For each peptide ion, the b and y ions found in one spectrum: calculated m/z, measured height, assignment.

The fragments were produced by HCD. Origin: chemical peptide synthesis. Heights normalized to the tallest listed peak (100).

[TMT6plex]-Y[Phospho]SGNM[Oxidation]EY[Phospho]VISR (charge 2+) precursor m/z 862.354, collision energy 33
```text
	MZ:175.119 | ab:93.02 | assignment:y1
	MZ:262.151 | ab:100.00 | assignment:y2
	MZ:375.235 | ab:52.98 | assignment:y3
	MZ:473.200 | ab:72.02 | assignment:b1
	MZ:474.303 | ab:35.01 | assignment:y4
	MZ:560.232 | ab:31.01 | assignment:b2
	MZ:617.253 | ab:11.00 | assignment:b3
	MZ:717.333 | ab:40.99 | assignment:y5
	MZ:731.296 | ab:54.00 | assignment:b4
	MZ:846.376 | ab:21.00 | assignment:y6
	MZ:878.332 | ab:14.00 | assignment:b5
	MZ:993.411 | ab:11.00 | assignment:y7
	MZ:1007.374 | ab:20.00 | assignment:b6
	MZ:1164.475 | ab:10.00 | assignment:y9
	MZ:1250.404 | ab:14.00 | assignment:b7
	MZ:1251.508 | ab:17.00 | assignment:y10
	MZ:1349.472 | ab:16.00 | assignment:b8
	MZ:1462.556 | ab:13.00 | assignment:b9
	MZ:1549.589 | ab:7.00 | assignment:b10
```

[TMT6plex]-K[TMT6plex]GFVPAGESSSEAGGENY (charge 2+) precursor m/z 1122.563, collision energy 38
```text
	MZ:182.081 | ab:7.00 | assignment:y1
	MZ:296.124 | ab:15.00 | assignment:y2
	MZ:425.167 | ab:1.00 | assignment:y3
	MZ:539.210 | ab:1.00 | assignment:y5
	MZ:587.428 | ab:35.01 | assignment:b1
	MZ:610.247 | ab:2.00 | assignment:y6
	MZ:644.450 | ab:20.00 | assignment:b2
	MZ:666.390 | ab:22.00 | assignment:b9 2+
	MZ:709.906 | ab:21.00 | assignment:b10 2+
	MZ:753.422 | ab:17.00 | assignment:b11 2+
	MZ:791.518 | ab:91.99 | assignment:b3
	MZ:817.943 | ab:38.99 | assignment:b12 2+
	MZ:853.462 | ab:15.00 | assignment:b13 2+
	MZ:881.972 | ab:8.00 | assignment:b14 2+
	MZ:890.586 | ab:100.00 | assignment:b4
	MZ:910.483 | ab:8.00 | assignment:b15 2+
	MZ:975.004 | ab:4.00 | assignment:b16 2+
	MZ:987.639 | ab:2.00 | assignment:b5
	MZ:1032.026 | ab:2.00 | assignment:b17 2+
	MZ:1058.676 | ab:11.00 | assignment:b6
	MZ:1115.698 | ab:7.00 | assignment:b7
	MZ:1244.740 | ab:11.00 | assignment:b8
	MZ:1331.772 | ab:5.00 | assignment:b9
	MZ:1354.539 | ab:2.00 | assignment:y14
	MZ:1418.804 | ab:3.00 | assignment:b10
	MZ:1505.836 | ab:1.00 | assignment:b11
	MZ:1634.879 | ab:3.00 | assignment:b12
```

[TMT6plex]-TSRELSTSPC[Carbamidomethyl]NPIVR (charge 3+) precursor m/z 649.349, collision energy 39
```text
	MZ:175.119 | ab:100.00 | assignment:y1
	MZ:242.666 | ab:4.00 | assignment:y4 2+
	MZ:274.187 | ab:8.00 | assignment:y2
	MZ:287.679 | ab:9.00 | assignment:b3 2+
	MZ:331.218 | ab:7.00 | assignment:b1
	MZ:352.200 | ab:18.01 | assignment:b4 2+
	MZ:387.271 | ab:6.00 | assignment:y3
	MZ:418.250 | ab:9.00 | assignment:b2
	MZ:428.229 | ab:18.99 | assignment:y7 2+
	MZ:452.258 | ab:8.00 | assignment:b6 2+
	MZ:484.324 | ab:33.01 | assignment:y4
	MZ:502.782 | ab:5.00 | assignment:b7 2+
	MZ:546.298 | ab:42.99 | assignment:b8 2+
	MZ:598.367 | ab:14.00 | assignment:y5
	MZ:674.840 | ab:28.00 | assignment:b10 2+
	MZ:731.862 | ab:91.02 | assignment:b11 2+
	MZ:758.398 | ab:21.00 | assignment:y6
	MZ:780.388 | ab:15.00 | assignment:b12 2+
	MZ:836.930 | ab:8.00 | assignment:b13 2+
	MZ:855.451 | ab:49.00 | assignment:y7
	MZ:886.464 | ab:16.00 | assignment:b14 2+
	MZ:942.483 | ab:15.00 | assignment:y8
	MZ:1130.562 | ab:9.00 | assignment:y10
```

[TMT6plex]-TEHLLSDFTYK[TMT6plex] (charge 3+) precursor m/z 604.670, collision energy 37
```text
	MZ:299.163 | ab:85.01 | assignment:b3 2+
	MZ:331.218 | ab:5.00 | assignment:b1
	MZ:355.705 | ab:41.99 | assignment:b4 2+
	MZ:376.276 | ab:40.99 | assignment:y1
	MZ:412.247 | ab:9.00 | assignment:b5 2+
	MZ:455.763 | ab:6.00 | assignment:b6 2+
	MZ:460.260 | ab:48.00 | assignment:b2
	MZ:513.277 | ab:20.00 | assignment:b7 2+
	MZ:539.339 | ab:48.00 | assignment:y2
	MZ:597.319 | ab:100.00 | assignment:b3
	MZ:640.387 | ab:33.01 | assignment:y3
	MZ:710.403 | ab:17.00 | assignment:b4
	MZ:787.455 | ab:16.00 | assignment:y4
	MZ:823.488 | ab:4.00 | assignment:b5
	MZ:902.482 | ab:6.00 | assignment:y5
	MZ:989.514 | ab:17.00 | assignment:y6
	MZ:1025.547 | ab:3.00 | assignment:b7
	MZ:1102.598 | ab:3.00 | assignment:y7
```